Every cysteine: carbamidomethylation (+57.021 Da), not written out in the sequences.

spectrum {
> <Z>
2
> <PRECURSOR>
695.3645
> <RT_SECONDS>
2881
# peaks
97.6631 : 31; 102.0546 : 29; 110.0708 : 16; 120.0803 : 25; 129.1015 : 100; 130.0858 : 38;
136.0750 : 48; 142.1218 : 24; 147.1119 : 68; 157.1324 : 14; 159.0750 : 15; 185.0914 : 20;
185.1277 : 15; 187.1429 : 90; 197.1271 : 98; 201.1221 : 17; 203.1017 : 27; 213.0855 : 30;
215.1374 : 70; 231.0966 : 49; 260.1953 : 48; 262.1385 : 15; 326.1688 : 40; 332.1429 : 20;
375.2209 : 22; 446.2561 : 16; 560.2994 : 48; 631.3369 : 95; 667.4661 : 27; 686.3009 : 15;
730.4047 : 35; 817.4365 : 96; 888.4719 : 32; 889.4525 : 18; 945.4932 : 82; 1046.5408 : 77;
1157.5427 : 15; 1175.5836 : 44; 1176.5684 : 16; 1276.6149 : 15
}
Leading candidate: ITETGASVANADLK
Confidence: confident, 99%
Mods: none
Calculated mass: 1388.7147 Da
Precursor error: -0.2 ppm
Cleavages seen: 12 of 13
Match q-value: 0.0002
Observed mass: 1388.714 Da
Order taken from the database: I1-T2
Marked peaks: 129.10 y1-18, 197.13 b2-18, 817.44 y8, 631.34 y6, 187.14 a2, 945.49 y10, 1046.54 y11, 215.14 b2, 147.11 y1, 231.10 internal TE, 260.20 y2, 560.30 y5, 1175.58 y12, 326.17 b3-18, 130.09 y1-17, 730.40 y7, 888.47 y9, 213.09 internal TE-18, 102.05 Imm-E, 203.10 internal TE-28, 375.22 y3, 332.14 internal TET, 446.26 y4, 159.08 internal TG

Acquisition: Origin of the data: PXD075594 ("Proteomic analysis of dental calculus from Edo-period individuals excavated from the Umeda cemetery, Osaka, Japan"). Experimental condition: organism: Homo sapiens; material: dental calculus (archaeological). Proteins were digested with trypsin. Precursors were fragmented using HCD; instrument: Q Exactive Plus.